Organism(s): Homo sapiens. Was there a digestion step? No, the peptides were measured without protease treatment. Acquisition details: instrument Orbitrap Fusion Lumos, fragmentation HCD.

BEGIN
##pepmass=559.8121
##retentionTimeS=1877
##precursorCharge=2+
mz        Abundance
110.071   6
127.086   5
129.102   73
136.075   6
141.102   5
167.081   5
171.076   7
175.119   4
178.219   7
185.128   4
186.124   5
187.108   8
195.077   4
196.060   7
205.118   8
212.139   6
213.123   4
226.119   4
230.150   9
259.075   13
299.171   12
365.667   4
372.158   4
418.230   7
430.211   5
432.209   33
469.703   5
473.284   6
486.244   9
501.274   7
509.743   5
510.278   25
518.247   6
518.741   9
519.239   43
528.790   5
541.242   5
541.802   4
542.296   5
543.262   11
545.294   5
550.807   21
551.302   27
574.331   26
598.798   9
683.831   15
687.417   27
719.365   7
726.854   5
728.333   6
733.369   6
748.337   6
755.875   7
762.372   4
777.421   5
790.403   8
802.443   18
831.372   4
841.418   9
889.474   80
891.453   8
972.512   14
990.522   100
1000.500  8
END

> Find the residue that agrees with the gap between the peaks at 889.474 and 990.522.
The gap is 101.048, which matches threonine (T), residue mass 101.048.

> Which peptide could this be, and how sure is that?
KTSDITQARV, 99%

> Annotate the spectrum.
212.139 (b2-H2O); 213.123 (b2-NH3); 230.150 (b2); 299.171 (b3-H2O); 432.209 (b4); 473.284 (y4); 501.274 (b9²⁺); 545.294 (b5); 550.807 (precursor-H2O²⁺); 551.302 (precursor-NH3²⁺); 574.331 (y5); 687.417 (y6); 802.443 (y7); 889.474 (y8); 972.512 (y9-H2O); 990.522 (y9)

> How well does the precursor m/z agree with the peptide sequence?
The calculated m/z comes out at 559.8118, for an error of +0.5 ppm.